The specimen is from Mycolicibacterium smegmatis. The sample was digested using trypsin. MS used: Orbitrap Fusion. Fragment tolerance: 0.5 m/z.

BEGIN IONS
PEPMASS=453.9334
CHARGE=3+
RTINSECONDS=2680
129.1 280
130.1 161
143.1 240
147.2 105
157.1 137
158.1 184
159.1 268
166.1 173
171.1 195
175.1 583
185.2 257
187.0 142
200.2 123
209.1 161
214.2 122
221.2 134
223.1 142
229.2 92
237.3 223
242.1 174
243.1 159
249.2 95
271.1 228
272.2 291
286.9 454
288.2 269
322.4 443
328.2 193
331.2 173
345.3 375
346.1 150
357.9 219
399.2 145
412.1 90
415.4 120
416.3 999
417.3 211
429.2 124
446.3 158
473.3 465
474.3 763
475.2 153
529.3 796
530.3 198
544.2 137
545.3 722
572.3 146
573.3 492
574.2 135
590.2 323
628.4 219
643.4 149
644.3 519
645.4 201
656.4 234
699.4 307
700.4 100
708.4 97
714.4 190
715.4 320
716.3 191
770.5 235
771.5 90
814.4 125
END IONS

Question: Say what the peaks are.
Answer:
| m/z | ion |
|---|---|
| 157.1 | y1-H2O |
| 158.1 | y1-NH3 |
| 175.1 | y1 |
| 271.1 | y2-NH3 |
| 288.2 | y2 |
| 322.4 | b6-H2O++ |
| 328.2 | y3-NH3 |
| 331.2 | b6++ |
| 345.3 | y3 |
| 399.2 | y4-NH3 |
| 416.3 | y4 |
| 417.3 | y4 13C |
| 473.3 | b9++ or b4-H2O |
| 529.3 | y5 |
| 530.3 | y5 13C |
| 572.3 | b5-H2O |
| 573.3 | b5-NH3 |
| 574.2 | b5-NH3 13C |
| 590.2 | b5 |
| 628.4 | y6 |
| 699.4 | y7 |
| 700.4 | y7 13C |
| 714.4 | b7-H2O |
| 770.5 | y8 |
| 771.5 | y8 13C |

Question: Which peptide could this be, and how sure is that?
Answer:
1) QPQHVAAVLAGLR: 0.99